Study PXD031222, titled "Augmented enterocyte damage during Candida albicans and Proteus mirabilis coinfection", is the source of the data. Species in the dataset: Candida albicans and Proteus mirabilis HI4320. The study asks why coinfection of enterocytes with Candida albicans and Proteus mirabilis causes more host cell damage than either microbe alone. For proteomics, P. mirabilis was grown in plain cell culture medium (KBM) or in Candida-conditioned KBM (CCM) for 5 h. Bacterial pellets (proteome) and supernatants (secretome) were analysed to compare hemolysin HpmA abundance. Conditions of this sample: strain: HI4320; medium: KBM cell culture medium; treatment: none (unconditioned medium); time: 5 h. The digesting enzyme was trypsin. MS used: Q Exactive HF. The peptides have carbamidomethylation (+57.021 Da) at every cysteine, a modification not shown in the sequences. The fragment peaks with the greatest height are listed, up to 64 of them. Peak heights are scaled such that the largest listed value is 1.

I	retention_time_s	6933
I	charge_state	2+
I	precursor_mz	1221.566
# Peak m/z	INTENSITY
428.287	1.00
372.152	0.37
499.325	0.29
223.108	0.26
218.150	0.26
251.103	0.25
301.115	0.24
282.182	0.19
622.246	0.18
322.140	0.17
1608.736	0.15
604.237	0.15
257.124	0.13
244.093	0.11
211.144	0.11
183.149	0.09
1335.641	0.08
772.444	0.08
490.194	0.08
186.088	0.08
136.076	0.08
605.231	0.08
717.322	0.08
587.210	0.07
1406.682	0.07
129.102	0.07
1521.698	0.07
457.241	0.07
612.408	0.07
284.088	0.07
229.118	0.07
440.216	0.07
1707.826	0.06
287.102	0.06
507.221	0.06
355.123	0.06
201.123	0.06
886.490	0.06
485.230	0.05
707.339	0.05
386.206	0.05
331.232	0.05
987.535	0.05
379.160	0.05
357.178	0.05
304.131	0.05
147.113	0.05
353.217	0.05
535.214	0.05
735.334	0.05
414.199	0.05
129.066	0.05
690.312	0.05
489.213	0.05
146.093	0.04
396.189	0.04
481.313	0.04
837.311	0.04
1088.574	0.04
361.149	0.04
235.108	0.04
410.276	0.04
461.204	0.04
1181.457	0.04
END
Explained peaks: 147.113 y1 +K | 218.150 y2 +A | 331.232 y3 +L | 428.287 y4 +P | 499.325 y5 +A | 612.408 y6 +L | 772.444 y7 +C | 886.490 y8 +N | 987.535 y9 +T | 1088.574 y10 +T | 1335.641 y12 +SC | 1406.682 y13 +A | 1521.698 y14 +N[+0.9840] | 1608.736 y15 +S | 1707.826 y16 +V | 251.103 b2 +SY | 322.140 b3 +A | 379.160 b4 +G | 507.221 b5 +Q | 622.246 b6 +D | 735.334 b7 +I | 129.102 y1-H2O | 201.123 y2-NH3 | 410.276 y4-H2O | 304.131 b3-H2O | 361.149 b4-H2O | 489.213 b5-H2O | 490.194 b5-NH3 | 604.237 b6-H2O | 717.322 b7-H2O | 223.108 a2 | 707.339 a7 | 129.066 int AG | 183.149 int PL-CO | 186.088 int GQ | 211.144 int PL | 229.118 int DI | 235.108 int YA | 244.093 int QD | 257.124 int AGQ | 282.182 int LAP | 301.115 int GQD | 353.217 int APLA | 357.178 int QDI | 372.152 int AGQD | 414.199 int GQDI | 136.076 immonium Y
Top hit: SYAGQDIVSN[+0.9840]ASCTTNCLAPLAK
ID confidence: 0.99
Modified residues: deamidation on N10
Chemical formula: C101H164N28O38S2
Monoisotopic mass: 2441.1203 Da
Share of listed intensity explained: 86%
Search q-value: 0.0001
Order not shown by the fragments: S1-Y2, S12-C13